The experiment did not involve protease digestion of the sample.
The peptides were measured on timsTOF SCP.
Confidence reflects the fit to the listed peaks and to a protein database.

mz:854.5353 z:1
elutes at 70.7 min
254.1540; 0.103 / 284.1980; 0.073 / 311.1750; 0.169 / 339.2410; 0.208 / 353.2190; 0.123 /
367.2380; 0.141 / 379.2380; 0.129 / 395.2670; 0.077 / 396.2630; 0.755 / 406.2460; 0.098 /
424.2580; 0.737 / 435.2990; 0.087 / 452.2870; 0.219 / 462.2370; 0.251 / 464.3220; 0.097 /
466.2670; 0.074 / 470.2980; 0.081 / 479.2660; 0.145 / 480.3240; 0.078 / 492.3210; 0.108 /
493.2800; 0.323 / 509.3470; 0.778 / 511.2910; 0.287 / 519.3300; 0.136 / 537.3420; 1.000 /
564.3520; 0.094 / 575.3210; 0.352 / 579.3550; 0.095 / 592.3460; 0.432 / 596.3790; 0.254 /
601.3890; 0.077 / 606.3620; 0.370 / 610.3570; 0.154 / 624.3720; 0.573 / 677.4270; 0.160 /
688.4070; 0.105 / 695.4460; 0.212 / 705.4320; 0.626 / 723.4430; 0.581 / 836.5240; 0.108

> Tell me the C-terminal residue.
Leucine or isoleucine, symbol L/I.

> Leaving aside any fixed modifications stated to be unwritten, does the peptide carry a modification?
The answer is no.

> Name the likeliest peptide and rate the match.
GPVGLLSVL
Confidence in the match: high, 90%
Could also be: GVPVASVLL (very low, 10%)

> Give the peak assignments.
254.1540 b3
284.1980 internal GLL
311.1750 b4
367.2380 internal PVGL
396.2630 a5
406.2460 b5-H2O
424.2580 b5
480.3240 internal PVGLL
509.3470 a6
519.3300 b6-H2O
537.3420 b6
596.3790 a7
601.3890 y6
606.3620 b7-H2O
624.3720 b7
695.4460 a8
705.4320 b8-H2O
723.4430 b8
836.5240 precursor-H2O

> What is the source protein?
Squalene monooxygenase (SQLE, Q14534), residues 504 to 512.

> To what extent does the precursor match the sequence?
Calculation gives m/z 854.5346, hence an error of +0.8 ppm.

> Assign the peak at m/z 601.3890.
It is y6 at m/z 601.3890: the last 6 residues (GLLSVL), charge 1+.

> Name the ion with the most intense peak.
mz=537.3420; ion=b6; description=the first 6 residues (GPVGLL), charge 1+